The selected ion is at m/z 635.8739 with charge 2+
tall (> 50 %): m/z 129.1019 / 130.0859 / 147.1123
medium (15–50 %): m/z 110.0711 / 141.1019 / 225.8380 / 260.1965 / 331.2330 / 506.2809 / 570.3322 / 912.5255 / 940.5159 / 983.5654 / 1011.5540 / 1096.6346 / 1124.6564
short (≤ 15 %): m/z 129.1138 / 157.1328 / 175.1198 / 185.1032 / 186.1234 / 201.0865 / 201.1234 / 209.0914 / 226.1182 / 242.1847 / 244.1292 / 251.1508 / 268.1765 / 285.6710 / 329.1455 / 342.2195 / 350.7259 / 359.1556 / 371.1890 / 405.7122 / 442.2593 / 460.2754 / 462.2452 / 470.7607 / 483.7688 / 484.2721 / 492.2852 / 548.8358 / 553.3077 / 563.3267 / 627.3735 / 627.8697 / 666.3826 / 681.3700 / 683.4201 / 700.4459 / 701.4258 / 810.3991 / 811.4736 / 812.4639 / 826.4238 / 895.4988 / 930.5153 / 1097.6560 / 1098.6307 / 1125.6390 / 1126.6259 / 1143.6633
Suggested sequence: [+57.0215]-KRLDIQEALK [0.60] or K[+57.0215]RLDIQEALK [0.25]
Protein: SWI/SNF-related matrix-associated actin-dependent regulator of chromatin subfamily D member 1 (SMARCD1, Q96GM5) | Taxon: Homo sapiens | Observed mass: 1269.733 Da
Identified fragments (first sequence):
- 129.10: y(1)-H2O
- 129.11: imm(R)
- 130.09: y(1)-NH3
- 147.11: y(1)
- 186.12: b(1)
- 201.09: int. EA
- 242.18: y(2)-H2O
- 260.20: y(2)
- 329.15: int. QEA
- 331.23: y(3)
- 342.22: b(2)
- 371.19: int. IQE
- 442.26: y(4)-H2O
- 460.28: y(4)
- 462.25: b(7)-NH3++
- 470.76: b(7)++
- 506.28: b(8)++
- 553.31: b(4)-NH3
- 570.33: b(4)
- 666.38: b(5)-NH3
- 683.42: b(5)
- 701.43: y(6)
- 811.47: b(6)
- 912.53: a(7)
- 940.52: b(7)
- 983.57: a(8)
- 1011.55: b(8)

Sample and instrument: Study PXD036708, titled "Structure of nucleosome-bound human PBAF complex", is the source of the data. In terms of species, the sample is from Homo sapiens. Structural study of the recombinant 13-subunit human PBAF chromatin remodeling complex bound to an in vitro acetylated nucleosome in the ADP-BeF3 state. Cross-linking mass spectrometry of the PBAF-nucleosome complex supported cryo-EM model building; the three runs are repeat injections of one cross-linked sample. Recorded for this sample: strain: Expi293F; material: purified recombinant PBAF complex bound to acetylated nucleosome; treatment: DSS cross-linking with ADP-BeF3. Protease used: trypsin. The fragmentation method was HCD, and the measurements were made on Q Exactive.